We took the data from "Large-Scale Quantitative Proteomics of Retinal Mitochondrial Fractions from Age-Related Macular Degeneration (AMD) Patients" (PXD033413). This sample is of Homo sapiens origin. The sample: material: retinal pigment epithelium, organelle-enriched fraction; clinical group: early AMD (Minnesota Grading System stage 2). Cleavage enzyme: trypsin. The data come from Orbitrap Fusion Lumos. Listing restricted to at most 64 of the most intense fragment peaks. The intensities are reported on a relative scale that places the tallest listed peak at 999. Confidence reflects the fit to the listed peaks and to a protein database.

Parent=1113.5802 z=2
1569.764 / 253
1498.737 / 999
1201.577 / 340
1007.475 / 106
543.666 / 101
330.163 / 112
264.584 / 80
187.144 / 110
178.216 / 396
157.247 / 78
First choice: TILSELAPSLPSYHNLEWR
Est. probability: 60%
Other contenders: another sequence or form 40%
Fragment ions:
a2: 187.144
LSE internal: 330.163
y9: 1201.577
y12: 1498.737
y13: 1569.764